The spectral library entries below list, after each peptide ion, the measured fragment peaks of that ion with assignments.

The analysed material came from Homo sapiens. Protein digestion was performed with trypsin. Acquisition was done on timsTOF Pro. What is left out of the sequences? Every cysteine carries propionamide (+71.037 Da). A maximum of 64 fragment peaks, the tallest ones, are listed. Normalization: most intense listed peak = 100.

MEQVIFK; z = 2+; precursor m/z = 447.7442
233.0976 9 a(2)
240.1012 13
258.1081 10 internal EQ
261.0862 7
263.1569 7
276.1342 6
276.1707 5 y(2)-H2O
294.1805 35 y(2)
295.1902 6
298.1611 5
305.1363 5
308.1752 5
308.6914 7
311.1728 15
338.1107 6
339.1644 14 internal EQV-H2O
341.2205 15 internal QVI
349.1451 5
357.1794 47 internal EQV
359.1840 9
363.1527 8
365.1408 6
371.1699 7
389.1486 11 b(3)
405.1782 7
407.2654 55 y(3)
407.7912 9
413.2202 6
424.2458 6
450.2462 5
452.2506 12
453.2353 12
470.2034 8 b(4)-H2O
470.2676 21
502.2306 5
506.3361 26 y(4)
523.2690 5
533.2076 7
539.1550 5
539.2536 5
553.2996 8
556.2755 5
572.3164 5
589.3025 6
598.3671 7
604.2242 5
616.3785 19
617.3685 46 y(5)-NH3
634.3914 36 y(5)
664.3214 6
681.2906 5
686.3383 5
693.3641 8
694.3730 8
695.3658 5
696.3712 5
722.3318 6
745.4078 6
746.4281 16
747.4110 5
757.3887 7
763.4026 15
763.4338 100 y(6)
793.4330 8
Match confidence: 99%

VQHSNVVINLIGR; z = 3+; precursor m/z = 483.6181
228.1374 7 b(2)
232.1407 6 y(2)
246.1793 4
275.6277 4
302.0469 5
306.0513 6
310.6609 6
319.1774 23
332.7188 6
345.2249 19 y(3)
345.2350 7
346.0884 6
347.2357 5
352.5605 8
370.5493 5
383.2068 5
395.9423 4
399.1203 5
432.5295 7
436.2414 5
453.2062 5
458.3080 19 y(4)
470.2390 5
491.2616 4
512.7083 5
522.2520 5
537.2916 7
538.2769 12 a(5)
538.3018 6
548.2646 8 b(5)-H2O
549.2440 8 b(5)-NH3
555.3237 18 y(5)-NH3
566.2707 61 b(5)
572.3546 86 y(5)
577.7518 6
581.7562 6
583.3218 8
583.3393 8
584.3309 8
593.7602 5
594.2631 7
603.2703 5
609.9601 5
620.3279 8
623.3605 6
629.2731 4
630.2891 6
637.8508 4
638.2816 9
648.3110 10 b(6)-NH3
659.2021 5
665.3402 100 b(6)
667.3364 7
668.4109 19 y(6)-NH3
668.4312 7
685.4366 85 y(6)
686.4124 6
746.3934 7 b(7)-H2O
764.4044 29 b(7)
784.5090 13 y(7)
875.4362 5
877.4904 8 b(8)
964.5385 5
991.5444 9 b(9)
Match confidence: 99%

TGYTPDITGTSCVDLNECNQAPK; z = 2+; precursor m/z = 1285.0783
399.2333 32
423.1948 15 b(4)
557.2955 16 y(5)
635.2611 29 b(6)
635.2769 17
647.3143 11
730.3548 31 b(7)-H2O
733.3419 24
734.3638 16
748.3567 74 b(7)
821.4069 14 a(8)
832.4021 24
849.4006 58 b(8)
851.4060 29
876.3759 11
878.4386 14
888.4058 42 b(9)-H2O
906.4318 38 b(9)
959.3804 13
974.4250 18 y(8)
975.4164 17
1007.4531 16
1007.4681 11 b(10)
1008.4811 18
1040.9048 30
1065.9902 16
1073.9792 57 y(19)++
1074.4915 100
1075.9647 24
1083.4749 13
1088.5203 11
1094.4404 28
1095.5015 17
1124.4983 25 y(20)++
1125.5237 37
1129.5537 21
1174.8135 18
1175.4709 10
1179.7430 24
1189.5193 20
1190.1212 30
1190.9618 11
1194.9197 24
1206.5105 26
1212.8688 24
1226.1198 16
1254.5465 28
1265.9916 14
1268.5432 18 b(12)
1271.5402 13
1276.0789 13 p-H2O++
1276.5676 99 p-NH3++
1276.9606 12
1277.2134 14
1287.5665 49
1287.9712 20
1288.3944 19
1288.5410 11
1289.1279 12
1367.6132 13 b(13)
1368.6132 31
1478.7919 14
1483.6619 15
1563.6714 15
Match confidence: 99%